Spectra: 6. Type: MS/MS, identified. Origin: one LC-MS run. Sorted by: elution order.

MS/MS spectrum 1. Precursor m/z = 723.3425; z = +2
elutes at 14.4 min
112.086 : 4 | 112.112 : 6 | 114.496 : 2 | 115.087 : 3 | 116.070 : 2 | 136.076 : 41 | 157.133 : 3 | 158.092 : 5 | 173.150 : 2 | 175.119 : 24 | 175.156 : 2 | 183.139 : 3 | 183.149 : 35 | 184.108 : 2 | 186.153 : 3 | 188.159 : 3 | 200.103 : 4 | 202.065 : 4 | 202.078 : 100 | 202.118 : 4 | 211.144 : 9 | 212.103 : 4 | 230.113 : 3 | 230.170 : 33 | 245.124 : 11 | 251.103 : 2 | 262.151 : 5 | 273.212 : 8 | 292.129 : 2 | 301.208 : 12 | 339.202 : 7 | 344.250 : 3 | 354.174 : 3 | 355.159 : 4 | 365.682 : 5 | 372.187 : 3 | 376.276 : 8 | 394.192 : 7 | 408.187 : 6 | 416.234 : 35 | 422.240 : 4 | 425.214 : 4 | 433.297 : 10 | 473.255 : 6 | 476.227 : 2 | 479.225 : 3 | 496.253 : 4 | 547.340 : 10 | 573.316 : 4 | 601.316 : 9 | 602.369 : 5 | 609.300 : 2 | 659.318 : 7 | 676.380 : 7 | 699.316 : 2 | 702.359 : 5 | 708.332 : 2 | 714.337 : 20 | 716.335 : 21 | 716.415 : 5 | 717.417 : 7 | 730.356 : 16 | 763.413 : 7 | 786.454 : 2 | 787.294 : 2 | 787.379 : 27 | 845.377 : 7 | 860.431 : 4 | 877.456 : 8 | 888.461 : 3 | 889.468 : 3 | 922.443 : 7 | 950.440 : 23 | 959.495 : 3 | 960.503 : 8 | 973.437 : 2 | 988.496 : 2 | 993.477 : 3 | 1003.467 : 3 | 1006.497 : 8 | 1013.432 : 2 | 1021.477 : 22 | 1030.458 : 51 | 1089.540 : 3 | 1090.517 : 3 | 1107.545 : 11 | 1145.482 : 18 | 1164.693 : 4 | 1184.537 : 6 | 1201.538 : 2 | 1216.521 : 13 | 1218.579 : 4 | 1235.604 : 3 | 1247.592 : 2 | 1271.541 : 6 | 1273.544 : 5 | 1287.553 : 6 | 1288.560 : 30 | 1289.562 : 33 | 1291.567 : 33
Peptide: [+229.1629]-ADGQEGYAYSR (0.90)
PTMs: a TMT 6/10/11-plex tag on the N-terminus
Molecular formula: C59[13C]4H93N16[15N]O22
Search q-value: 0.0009
Observed mass: 1444.670 Da
Assignments: 175.119 -> y1 | 262.151 -> y2 | 425.214 -> y3 | 496.253 -> y4 | 659.318 -> y5 | 716.335 -> y6 | 845.377 -> y7 | 973.437 -> y8 | 1030.458 -> y9 | 1145.482 -> y10 | 301.208 -> b1 | 416.234 -> b2 | 473.255 -> b3 | 601.316 -> b4 | 730.356 -> b5 | 787.379 -> b6 | 950.440 -> b7 | 1021.477 -> b8 | 1184.537 -> b9 | 158.092 -> y1-NH3 | 245.124 -> y2-NH3 | 408.187 -> y3-NH3 | 479.225 -> y4-NH3 | 699.316 -> y6-NH3 | 1013.432 -> y9-NH3 | 1003.467 -> b8-H2O | 273.212 -> a1 | 573.316 -> a4 | 702.359 -> a5 | 922.443 -> a7 | 993.477 -> a8 | 714.337 -> prec-H2O++ | 251.103 -> int YS | 292.129 -> int GYA | 112.086 -> imm. R-NH3 | 136.076 -> imm. Y | 230.170 -> whole tag

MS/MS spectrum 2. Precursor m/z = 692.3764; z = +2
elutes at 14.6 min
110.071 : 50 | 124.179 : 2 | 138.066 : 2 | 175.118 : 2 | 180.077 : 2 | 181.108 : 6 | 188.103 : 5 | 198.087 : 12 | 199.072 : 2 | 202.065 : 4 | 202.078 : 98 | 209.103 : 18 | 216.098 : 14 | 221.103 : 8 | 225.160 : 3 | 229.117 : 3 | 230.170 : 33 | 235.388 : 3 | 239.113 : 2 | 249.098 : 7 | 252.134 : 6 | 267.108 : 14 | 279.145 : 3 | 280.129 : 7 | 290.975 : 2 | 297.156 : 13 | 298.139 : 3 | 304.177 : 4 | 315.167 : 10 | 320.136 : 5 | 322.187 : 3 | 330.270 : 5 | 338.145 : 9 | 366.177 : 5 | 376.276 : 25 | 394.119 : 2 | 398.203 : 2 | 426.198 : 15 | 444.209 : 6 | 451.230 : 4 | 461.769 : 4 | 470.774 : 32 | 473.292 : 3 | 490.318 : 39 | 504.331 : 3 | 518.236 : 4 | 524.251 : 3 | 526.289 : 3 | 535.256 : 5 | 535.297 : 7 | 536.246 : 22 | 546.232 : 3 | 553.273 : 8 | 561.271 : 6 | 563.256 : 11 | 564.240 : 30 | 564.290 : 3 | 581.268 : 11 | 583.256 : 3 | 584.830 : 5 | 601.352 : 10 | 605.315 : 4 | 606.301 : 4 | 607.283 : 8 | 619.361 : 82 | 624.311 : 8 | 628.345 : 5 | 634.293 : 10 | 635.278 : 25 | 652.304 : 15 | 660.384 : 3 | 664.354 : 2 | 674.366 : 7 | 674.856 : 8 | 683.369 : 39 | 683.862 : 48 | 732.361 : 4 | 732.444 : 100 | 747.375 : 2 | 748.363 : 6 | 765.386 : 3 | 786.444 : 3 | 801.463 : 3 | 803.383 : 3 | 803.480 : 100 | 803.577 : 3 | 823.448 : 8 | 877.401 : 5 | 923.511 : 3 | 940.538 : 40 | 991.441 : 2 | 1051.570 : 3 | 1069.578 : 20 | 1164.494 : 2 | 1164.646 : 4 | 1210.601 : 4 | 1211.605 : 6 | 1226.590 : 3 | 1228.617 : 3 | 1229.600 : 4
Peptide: QSVEHAIENK[+229.1629] (0.99)
PTMs: a TMT 6/10/11-plex tag on K10
Molecular formula: C56[13C]4H99N16[15N]O20
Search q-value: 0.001
Observed mass: 1382.738 Da
Assignments: 376.276 -> y1 | 490.318 -> y2 | 619.361 -> y3 | 732.444 -> y4 | 803.480 -> y5 | 940.538 -> y6 | 470.774 -> y6++ | 1069.578 -> y7 | 535.297 -> y7++ | 584.830 -> y8++ | 628.345 -> y9++ | 216.098 -> b2 | 315.167 -> b3 | 444.209 -> b4 | 581.268 -> b5 | 652.304 -> b6 | 765.386 -> b7 | 473.292 -> y2-NH3 | 601.352 -> y3-H2O | 923.511 -> y6-NH3 | 461.769 -> y6-H2O++ | 1051.570 -> y7-H2O | 526.289 -> y7-H2O++ | 198.087 -> b2-H2O | 199.072 -> b2-NH3 | 297.156 -> b3-H2O | 298.139 -> b3-NH3 | 426.198 -> b4-H2O | 563.256 -> b5-H2O | 564.240 -> b5-NH3 | 634.293 -> b6-H2O | 635.278 -> b6-NH3 | 747.375 -> b7-H2O | 748.363 -> b7-NH3 | 877.401 -> b8-NH3 | 991.441 -> b9-NH3 | 188.103 -> a2 | 553.273 -> a5 | 624.311 -> a6 | 683.369 -> prec-H2O++ | 683.862 -> prec-NH3++ | 181.108 -> int HA-CO | 209.103 -> int HA | 229.117 -> int VE | 239.113 -> int EH-CO | 249.098 -> int EH-H2O | 267.108 -> int EH | 320.136 -> int EHA-H2O | 322.187 -> int HAI | 338.145 -> int EHA | 366.177 -> int VEH | 451.230 -> int EHAI | 110.071 -> imm. H | 230.170 -> whole tag

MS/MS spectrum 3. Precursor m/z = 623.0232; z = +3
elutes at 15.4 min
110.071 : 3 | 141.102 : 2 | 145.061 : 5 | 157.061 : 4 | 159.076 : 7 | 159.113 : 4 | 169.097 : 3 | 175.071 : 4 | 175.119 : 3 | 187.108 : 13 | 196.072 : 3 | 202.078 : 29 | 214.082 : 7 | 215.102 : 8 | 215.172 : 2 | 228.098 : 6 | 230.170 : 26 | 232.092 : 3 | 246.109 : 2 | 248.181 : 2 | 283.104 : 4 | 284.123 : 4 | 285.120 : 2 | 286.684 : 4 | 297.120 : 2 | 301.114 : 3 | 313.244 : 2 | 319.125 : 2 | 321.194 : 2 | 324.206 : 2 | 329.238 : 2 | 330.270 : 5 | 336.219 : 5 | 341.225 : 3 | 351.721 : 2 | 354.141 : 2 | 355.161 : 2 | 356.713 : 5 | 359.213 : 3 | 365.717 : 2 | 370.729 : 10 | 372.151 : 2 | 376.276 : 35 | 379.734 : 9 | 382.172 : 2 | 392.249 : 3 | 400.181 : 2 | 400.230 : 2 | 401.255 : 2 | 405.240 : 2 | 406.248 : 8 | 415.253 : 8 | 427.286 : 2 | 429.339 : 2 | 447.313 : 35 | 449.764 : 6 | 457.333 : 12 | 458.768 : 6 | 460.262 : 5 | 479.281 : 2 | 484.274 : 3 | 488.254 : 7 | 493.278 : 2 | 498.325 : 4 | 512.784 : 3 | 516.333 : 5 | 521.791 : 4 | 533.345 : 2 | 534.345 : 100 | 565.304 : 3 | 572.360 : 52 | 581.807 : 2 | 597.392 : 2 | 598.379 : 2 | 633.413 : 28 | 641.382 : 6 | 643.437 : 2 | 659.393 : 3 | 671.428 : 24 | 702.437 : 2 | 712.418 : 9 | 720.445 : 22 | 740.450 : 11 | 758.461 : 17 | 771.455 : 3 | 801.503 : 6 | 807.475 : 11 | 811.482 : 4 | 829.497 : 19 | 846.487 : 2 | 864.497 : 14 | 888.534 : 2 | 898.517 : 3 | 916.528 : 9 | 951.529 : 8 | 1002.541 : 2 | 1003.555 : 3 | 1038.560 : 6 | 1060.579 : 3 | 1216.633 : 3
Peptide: K[+229.1629]VDVSASSGSSVSAK[+229.1629] (0.98)
PTMs: a TMT 6/10/11-plex tag on K1 and a TMT 6/10/11-plex tag on K15
Molecular formula: C73[13C]8H141N19[15N]2O28
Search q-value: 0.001
Observed mass: 1866.048 Da
Assignments: 376.276 -> y1 | 447.313 -> y2 | 534.345 -> y3 | 633.413 -> y4 | 720.445 -> y5 | 807.475 -> y6 | 864.497 -> y7 | 951.529 -> y8 | 1038.560 -> y9 | 457.333 -> b2 | 572.360 -> b3 | 286.684 -> b3++ | 671.428 -> b4 | 336.219 -> b4++ | 758.461 -> b5 | 379.734 -> b5++ | 829.497 -> b6 | 415.253 -> b6++ | 916.528 -> b7 | 458.768 -> b7++ | 1003.555 -> b8 | 1060.579 -> b9 | 516.333 -> y3-H2O | 702.437 -> y5-H2O | 351.721 -> y5-H2O++ | 846.487 -> y7-H2O | 740.450 -> b5-H2O | 370.729 -> b5-H2O++ | 811.482 -> b6-H2O | 406.248 -> b6-H2O++ | 898.517 -> b7-H2O | 449.764 -> b7-H2O++ | 493.278 -> b8-H2O++ | 521.791 -> b9-H2O++ | 565.304 -> b10-H2O++ | 1216.633 -> b11-H2O | 330.270 -> a1 | 429.339 -> a2 | 643.437 -> a4 | 801.503 -> a6 | 888.534 -> a7 | 145.061 -> int SG | 157.061 -> int SS-H2O | 159.076 -> int SA | 159.113 -> int VS-CO | 169.097 -> int VS-H2O | 175.071 -> int SS | 187.108 -> int VS | 214.082 -> int SSG-H2O | 215.102 -> int VD | 228.098 -> int SAS-H2O | 232.092 -> int SSG | 246.109 -> int SAS | 319.125 -> int SSGS | 230.170 -> whole tag

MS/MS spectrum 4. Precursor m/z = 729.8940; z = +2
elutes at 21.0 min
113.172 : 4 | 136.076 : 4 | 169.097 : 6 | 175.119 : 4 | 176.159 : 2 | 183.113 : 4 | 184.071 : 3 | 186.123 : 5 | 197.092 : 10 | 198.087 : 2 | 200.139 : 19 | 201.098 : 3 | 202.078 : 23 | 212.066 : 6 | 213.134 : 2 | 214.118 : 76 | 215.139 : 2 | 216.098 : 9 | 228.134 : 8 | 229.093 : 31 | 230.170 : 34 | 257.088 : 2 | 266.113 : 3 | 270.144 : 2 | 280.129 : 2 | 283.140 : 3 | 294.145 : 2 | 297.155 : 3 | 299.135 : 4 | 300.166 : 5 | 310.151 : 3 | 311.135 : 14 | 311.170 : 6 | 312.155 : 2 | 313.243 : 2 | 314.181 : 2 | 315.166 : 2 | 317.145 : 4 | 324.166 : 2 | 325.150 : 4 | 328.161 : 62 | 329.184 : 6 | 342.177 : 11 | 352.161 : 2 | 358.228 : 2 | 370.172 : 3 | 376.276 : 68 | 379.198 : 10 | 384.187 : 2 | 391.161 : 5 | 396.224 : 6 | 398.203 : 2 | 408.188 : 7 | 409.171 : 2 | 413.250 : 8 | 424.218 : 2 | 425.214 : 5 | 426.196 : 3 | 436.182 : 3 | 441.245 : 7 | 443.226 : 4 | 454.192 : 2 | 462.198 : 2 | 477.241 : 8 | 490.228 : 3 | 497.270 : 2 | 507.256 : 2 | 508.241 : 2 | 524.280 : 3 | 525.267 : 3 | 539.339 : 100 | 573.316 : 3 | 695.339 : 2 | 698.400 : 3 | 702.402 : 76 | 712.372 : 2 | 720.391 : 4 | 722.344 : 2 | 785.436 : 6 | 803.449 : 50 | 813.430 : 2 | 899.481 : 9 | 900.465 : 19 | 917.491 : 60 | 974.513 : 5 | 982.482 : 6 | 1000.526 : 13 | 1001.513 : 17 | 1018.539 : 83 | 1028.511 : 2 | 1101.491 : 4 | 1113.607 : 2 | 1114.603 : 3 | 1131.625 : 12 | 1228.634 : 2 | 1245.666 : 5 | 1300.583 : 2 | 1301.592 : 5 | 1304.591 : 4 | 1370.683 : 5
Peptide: VNNLTNTYYK[+229.1629] (0.99)
PTMs: a TMT 6/10/11-plex tag on K10
Molecular formula: C63[13C]4H104N15[15N]O20
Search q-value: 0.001
Observed mass: 1457.773 Da
Assignments: 376.276 -> y1 | 539.339 -> y2 | 702.402 -> y3 | 803.449 -> y4 | 917.491 -> y5 | 1018.539 -> y6 | 1131.625 -> y7 | 1245.666 -> y8 | 214.118 -> b2 | 328.161 -> b3 | 441.245 -> b4 | 785.436 -> y4-H2O | 899.481 -> y5-H2O | 900.465 -> y5-NH3 | 1000.526 -> y6-H2O | 1001.513 -> y6-NH3 | 1113.607 -> y7-H2O | 1114.603 -> y7-NH3 | 1228.634 -> y8-NH3 | 197.092 -> b2-NH3 | 310.151 -> b3-H2O | 311.135 -> b3-NH3 | 424.218 -> b4-NH3 | 524.280 -> b5-H2O | 525.267 -> b5-NH3 | 186.123 -> a2 | 300.166 -> a3 | 413.250 -> a4 | 198.087 -> int TN-H2O | 200.139 -> int NL-CO | 201.098 -> int NN-CO | 215.139 -> int LT | 216.098 -> int TN | 228.134 -> int NL | 229.093 -> int NN | 299.135 -> int TNT-H2O | 311.170 -> int NLT-H2O | 317.145 -> int TNT | 329.184 -> int NLT | 342.177 -> int NNL | 443.226 -> int NNLT | 136.076 -> imm. Y | 230.170 -> whole tag

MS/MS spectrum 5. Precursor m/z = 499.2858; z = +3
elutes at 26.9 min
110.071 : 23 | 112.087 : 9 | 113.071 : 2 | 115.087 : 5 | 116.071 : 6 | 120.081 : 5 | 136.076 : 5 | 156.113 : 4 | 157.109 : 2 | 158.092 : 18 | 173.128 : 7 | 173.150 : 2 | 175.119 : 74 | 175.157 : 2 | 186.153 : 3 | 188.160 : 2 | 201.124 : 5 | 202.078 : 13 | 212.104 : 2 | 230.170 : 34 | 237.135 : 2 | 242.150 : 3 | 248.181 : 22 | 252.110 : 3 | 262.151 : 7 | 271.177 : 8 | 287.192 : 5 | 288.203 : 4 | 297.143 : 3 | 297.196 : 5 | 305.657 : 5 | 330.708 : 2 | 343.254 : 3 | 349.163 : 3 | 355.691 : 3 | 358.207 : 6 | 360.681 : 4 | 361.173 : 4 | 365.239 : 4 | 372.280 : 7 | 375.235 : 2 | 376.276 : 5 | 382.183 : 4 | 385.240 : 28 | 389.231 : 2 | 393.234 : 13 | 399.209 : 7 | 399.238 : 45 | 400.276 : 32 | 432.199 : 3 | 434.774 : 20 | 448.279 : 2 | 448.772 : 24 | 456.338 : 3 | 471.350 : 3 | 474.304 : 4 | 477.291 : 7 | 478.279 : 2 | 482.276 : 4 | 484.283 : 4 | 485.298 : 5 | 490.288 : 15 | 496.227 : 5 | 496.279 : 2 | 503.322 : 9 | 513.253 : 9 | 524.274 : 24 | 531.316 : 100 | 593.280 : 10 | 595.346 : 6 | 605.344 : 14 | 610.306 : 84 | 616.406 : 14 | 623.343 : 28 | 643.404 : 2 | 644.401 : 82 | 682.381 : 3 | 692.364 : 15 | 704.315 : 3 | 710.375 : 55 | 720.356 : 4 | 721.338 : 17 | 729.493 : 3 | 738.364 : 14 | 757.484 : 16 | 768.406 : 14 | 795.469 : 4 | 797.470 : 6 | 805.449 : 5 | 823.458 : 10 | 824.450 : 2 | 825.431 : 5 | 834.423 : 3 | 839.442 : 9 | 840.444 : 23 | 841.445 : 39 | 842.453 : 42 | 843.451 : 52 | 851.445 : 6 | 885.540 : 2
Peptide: [+229.1629]-GLMIIQPNHSR isolated at M+1 (0.99)
PTMs: a TMT 6/10/11-plex tag on the N-terminus
Molecular formula: C62[13C]4H112N19[15N]O17S
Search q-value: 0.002
Observed mass: 1494.836 Da (M+1 peak)
Assignments: 175.119 -> y1 | 262.151 -> y2 | 399.209 -> y3 | 513.253 -> y4 | 610.306 -> y5 | 305.657 -> y5++ | 738.364 -> y6 | 851.445 -> y7 | 287.192 -> b1 | 400.276 -> b2 | 531.316 -> b3 | 644.401 -> b4 | 757.484 -> b5 | 885.540 -> b6 | 157.109 -> y1-H2O | 158.092 -> y1-NH3 | 382.183 -> y3-NH3 | 496.227 -> y4-NH3 | 593.280 -> y5-NH3 | 297.143 -> y5-NH3++ | 720.356 -> y6-H2O | 721.338 -> y6-NH3 | 360.681 -> y6-H2O++ | 361.173 -> y6-NH3++ | 834.423 -> y7-NH3 | 372.280 -> a2 | 503.322 -> a3 | 616.406 -> a4 | 729.493 -> a5 | 212.104 -> int PN | 242.150 -> int IQ | 252.110 -> int NH | 349.163 -> int PNH | 110.071 -> imm. H | 112.087 -> imm. R-NH3 | 230.170 -> whole tag

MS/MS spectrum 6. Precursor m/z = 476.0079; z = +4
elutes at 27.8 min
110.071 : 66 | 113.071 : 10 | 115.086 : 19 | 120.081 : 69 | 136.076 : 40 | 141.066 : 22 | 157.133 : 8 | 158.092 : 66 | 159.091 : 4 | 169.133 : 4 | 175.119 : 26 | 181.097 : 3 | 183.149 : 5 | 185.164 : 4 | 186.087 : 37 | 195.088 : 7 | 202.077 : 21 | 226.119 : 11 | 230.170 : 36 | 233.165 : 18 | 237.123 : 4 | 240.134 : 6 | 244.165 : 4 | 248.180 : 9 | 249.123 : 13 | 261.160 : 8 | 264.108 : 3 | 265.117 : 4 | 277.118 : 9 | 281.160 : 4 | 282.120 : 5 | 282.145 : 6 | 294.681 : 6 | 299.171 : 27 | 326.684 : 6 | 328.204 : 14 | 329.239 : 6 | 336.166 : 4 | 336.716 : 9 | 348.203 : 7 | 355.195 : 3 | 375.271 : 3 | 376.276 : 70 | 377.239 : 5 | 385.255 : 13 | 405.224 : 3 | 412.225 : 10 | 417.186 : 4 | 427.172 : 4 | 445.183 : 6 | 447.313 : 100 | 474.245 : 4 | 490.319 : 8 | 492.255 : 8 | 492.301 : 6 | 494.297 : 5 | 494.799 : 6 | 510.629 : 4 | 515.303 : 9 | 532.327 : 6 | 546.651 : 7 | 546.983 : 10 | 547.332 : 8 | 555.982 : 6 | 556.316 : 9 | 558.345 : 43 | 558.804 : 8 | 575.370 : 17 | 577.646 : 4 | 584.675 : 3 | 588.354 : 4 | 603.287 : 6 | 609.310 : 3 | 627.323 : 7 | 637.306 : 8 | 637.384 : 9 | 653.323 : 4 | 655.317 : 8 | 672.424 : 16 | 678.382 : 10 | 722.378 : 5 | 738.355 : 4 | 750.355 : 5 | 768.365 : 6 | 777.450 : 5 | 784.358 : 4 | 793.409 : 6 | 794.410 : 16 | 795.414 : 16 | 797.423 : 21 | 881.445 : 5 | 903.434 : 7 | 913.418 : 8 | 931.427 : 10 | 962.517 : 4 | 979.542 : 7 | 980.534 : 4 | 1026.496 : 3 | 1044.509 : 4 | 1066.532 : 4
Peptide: NALFEPIHGSYPQAK[+229.1629] (0.99)
PTMs: a TMT 6/10/11-plex tag on K15
Molecular formula: C85[13C]4H134N21[15N]O24
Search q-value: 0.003
Observed mass: 1900.002 Da
Assignments: 376.276 -> y1 | 447.313 -> y2 | 575.370 -> y3 | 672.424 -> y4 | 336.716 -> y4++ | 979.542 -> y7 | 558.804 -> y8++ | 186.087 -> b2 | 299.171 -> b3 | 1066.532 -> b10 | 558.345 -> y3-NH3 | 328.204 -> y4-NH3++ | 962.517 -> y7-NH3 | 793.409 -> y12-NH3++ | 281.160 -> b3-H2O | 282.145 -> b3-NH3 | 158.092 -> a2 | 195.088 -> int HG | 226.119 -> int PQ | 233.165 -> int LF-CO | 249.123 -> int FE-CO | 261.160 -> int LF | 264.108 -> int HGS-H2O | 277.118 -> int FE | 282.120 -> int HGS | 348.203 -> int PIH | 405.224 -> int PIHG | 445.183 -> int HGSY | 492.255 -> int PIHGS | 655.317 -> int PIHGSY | 110.071 -> imm. H | 120.081 -> imm. F | 136.076 -> imm. Y | 230.170 -> whole tag

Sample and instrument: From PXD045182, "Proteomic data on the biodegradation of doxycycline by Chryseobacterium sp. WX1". Species of origin: Chryseobacterium sp. P567. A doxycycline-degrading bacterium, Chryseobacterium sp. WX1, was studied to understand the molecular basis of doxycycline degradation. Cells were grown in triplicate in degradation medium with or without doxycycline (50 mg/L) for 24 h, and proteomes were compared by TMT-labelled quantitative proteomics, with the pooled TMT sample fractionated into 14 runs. Experimental condition: strain: WX1; material: cells; time: 24 h; medium: doxycycline degradation medium. Proteolytic enzyme: trypsin. Spectra were recorded on Orbitrap Exploris 480 using HCD fragmentation.